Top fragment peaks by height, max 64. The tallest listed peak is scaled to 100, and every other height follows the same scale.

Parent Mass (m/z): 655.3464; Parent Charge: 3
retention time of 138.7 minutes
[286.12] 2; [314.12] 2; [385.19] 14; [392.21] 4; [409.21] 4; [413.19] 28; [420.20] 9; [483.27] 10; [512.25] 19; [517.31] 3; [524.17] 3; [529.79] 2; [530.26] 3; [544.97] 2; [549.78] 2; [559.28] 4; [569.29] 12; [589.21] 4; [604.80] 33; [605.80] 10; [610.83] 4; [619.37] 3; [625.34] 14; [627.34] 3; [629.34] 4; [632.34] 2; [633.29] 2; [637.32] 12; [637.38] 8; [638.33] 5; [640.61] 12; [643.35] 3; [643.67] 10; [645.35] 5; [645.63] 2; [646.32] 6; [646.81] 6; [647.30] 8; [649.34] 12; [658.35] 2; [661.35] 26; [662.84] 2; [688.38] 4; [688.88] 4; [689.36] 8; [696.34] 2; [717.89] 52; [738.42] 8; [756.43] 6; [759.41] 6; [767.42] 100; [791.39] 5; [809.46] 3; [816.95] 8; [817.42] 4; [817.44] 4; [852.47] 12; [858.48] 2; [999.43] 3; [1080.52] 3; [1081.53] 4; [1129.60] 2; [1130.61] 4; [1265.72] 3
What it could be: no reliable match

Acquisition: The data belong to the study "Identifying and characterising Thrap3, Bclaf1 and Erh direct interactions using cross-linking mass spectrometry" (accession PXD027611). Sample source (organism): Mus musculus. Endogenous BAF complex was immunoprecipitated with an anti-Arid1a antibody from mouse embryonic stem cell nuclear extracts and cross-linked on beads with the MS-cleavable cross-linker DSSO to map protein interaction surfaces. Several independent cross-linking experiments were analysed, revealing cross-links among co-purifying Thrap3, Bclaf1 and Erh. Sample conditions: strain: mouse embryonic stem cells; material: nuclear extract; treatment: DSSO cross-linking; extract: anti-ARID1A immunoprecipitation, high-pH reversed-phase fractionated. The proteins underwent trypsin digestion. Instrument: Orbitrap Fusion Lumos, CID.